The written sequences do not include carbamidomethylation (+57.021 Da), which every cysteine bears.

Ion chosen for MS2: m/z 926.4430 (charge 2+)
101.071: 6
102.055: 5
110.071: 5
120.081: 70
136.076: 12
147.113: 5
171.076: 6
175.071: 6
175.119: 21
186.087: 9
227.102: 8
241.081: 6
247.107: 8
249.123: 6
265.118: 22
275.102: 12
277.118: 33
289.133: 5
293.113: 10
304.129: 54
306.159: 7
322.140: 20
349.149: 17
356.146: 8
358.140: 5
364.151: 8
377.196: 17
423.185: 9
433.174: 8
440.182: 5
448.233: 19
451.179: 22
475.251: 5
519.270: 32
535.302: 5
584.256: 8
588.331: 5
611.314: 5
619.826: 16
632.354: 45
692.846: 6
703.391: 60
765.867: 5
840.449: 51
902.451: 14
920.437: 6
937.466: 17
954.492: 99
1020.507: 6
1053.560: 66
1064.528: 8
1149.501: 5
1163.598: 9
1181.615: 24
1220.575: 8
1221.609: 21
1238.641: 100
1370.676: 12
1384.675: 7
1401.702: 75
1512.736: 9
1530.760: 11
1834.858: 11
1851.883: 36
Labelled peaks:
- y1, 175.119
- y2, 306.159
- y3, 377.196
- y4, 448.233
- y5, 519.270
- y6, 632.354
- y7, 703.391
- y8, 840.449
- y9, 954.492
- y10, 1053.560
- y11, 1181.615
- y12, 1238.641
- y12 2+, 619.826
- y13, 1401.702
- b2, 175.071
- b3, 322.140
- b4, 451.179
- b10, 1149.501
- y2-NH3, 289.133
- y9-NH3, 937.466
- y12-NH3, 1221.609
- y12-NH3 2+, 611.314
- y13-NH3, 1384.675
- y13-NH3 2+, 692.846
- y14-H2O, 1512.736
- b3-H2O, 304.129
- b4-H2O, 433.174
- a4, 423.185
- precursor, 1851.883
- internal GQ, 186.087
- internal FE-CO, 249.123
- internal EY-CO, 265.118
- internal EY-H2O, 275.102
- internal FE, 277.118
- internal EY, 293.113
- internal YGQ, 349.149
- internal SFE, 364.151
- internal FEY, 440.182
- immonium Q, 101.071
- immonium E, 102.055
- immonium H, 110.071
- immonium F, 120.081
- immonium Y, 136.076
Proposed peptide: SSFEYGQVNHALAAAMR
Certainty: 99%
Alternative assignments: none
Modified residues: none
Chemical formula: C80H122N24O25S
Calculated mass: 1850.8734 Da
Mass error: -1.0 ppm
Explained intensity: 87%
Cleavages seen: 15 of 16
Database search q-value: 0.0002
Precursor neutral mass: 1850.871 Da

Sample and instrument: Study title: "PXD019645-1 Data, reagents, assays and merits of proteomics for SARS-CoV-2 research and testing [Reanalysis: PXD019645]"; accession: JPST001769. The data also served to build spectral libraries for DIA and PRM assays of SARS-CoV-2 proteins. Protease used: trypsin. Mass spectrometer used: Orbitrap Fusion Lumos.